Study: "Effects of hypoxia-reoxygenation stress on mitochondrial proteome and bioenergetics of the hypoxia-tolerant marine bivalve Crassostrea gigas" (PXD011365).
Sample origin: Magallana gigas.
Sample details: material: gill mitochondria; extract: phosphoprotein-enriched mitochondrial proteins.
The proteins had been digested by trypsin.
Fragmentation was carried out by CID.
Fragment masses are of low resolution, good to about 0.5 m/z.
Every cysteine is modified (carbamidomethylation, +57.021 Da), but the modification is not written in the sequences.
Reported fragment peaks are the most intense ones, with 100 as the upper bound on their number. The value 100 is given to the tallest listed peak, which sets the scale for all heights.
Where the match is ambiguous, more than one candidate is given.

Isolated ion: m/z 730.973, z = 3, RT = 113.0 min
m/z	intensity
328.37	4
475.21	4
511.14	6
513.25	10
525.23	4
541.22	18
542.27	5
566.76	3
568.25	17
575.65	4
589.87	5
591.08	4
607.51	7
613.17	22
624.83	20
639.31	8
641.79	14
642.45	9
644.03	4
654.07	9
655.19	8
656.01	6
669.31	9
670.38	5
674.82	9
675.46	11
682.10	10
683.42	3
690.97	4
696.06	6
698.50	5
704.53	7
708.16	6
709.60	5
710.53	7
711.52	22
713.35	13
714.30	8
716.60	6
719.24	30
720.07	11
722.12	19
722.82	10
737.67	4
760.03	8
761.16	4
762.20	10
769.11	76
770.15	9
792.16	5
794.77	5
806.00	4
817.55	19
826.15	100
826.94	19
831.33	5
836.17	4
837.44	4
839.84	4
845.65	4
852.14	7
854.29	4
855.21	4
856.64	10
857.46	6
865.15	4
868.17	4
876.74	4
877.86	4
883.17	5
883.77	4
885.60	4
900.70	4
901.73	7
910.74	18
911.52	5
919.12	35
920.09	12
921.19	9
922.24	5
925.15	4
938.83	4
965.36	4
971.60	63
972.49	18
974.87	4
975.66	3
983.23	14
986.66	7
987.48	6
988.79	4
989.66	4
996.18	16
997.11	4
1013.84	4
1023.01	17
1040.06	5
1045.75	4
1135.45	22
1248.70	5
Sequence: [Gln->pyro-Glu]-QGWWNDDQENEWKEESK
P(correct): 0.99
Next best: nothing close
PTMs: cyclisation to pyroglutamate on the N-terminus; Precursor neutral mass: 2189.897 Da; Residues whose order the peaks leave open: Q1-W3, E9-S16
Marked peaks: 513.25 (a4 or y12(3+)); 541.22 (b4); 542.27 (b4 13C); 589.87 (y9(2+)); 613.17 (y14(3+)); 654.07 (y10(2+)); 711.52 (y11(2+)); 769.11 (y12(2+)); 826.15 (y13(2+)); 919.12 (y14(2+)); 1023.01 (b16(2+))